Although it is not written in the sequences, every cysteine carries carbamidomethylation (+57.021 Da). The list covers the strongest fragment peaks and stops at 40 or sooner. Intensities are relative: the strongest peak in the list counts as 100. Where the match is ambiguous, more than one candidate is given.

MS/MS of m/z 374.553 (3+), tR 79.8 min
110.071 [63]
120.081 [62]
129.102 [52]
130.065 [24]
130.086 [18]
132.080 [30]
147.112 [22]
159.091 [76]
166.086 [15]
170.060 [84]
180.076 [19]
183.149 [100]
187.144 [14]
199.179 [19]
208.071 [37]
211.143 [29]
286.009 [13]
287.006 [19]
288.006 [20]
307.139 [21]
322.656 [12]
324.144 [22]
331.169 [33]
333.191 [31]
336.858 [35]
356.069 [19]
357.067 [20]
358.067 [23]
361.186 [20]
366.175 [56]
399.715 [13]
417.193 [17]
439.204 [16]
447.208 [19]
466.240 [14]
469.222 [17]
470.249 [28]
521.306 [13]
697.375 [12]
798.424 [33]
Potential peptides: {"LPLTNLHWK": "very strong"}
Modified residues: none
Molecular formula: C54H84N14O12
Bond coverage: 7 of 8
Observed mass: 1120.637 Da
Residues whose order the peaks leave open: N5-L6
Interpreted peaks:
m/z 147.112: y(1) +K
m/z 333.191: y(2) +W
m/z 470.249: y(3) +H
m/z 697.375: y(5) +NL
m/z 798.424: y(6) +T
m/z 399.715: y(6)^2
m/z 336.858: y(8)^3 +PL
m/z 211.143: b(2) +LP
m/z 129.102: y(1)-18
m/z 130.086: y(1)-17
m/z 521.306: b(5)-18
m/z 183.149: a(2)
m/z 466.240: int(TNLH)
m/z 110.071: imm(H)
m/z 159.091: imm(W)

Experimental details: In terms of species, the sample is from Saccharomycopsis capsularis. The sample: strain: CBS7262; material: cells; time: vegetative growth, 3 days; medium: YPD agar. The proteins had been digested by trypsin. These are HCD spectra acquired on Q Exactive.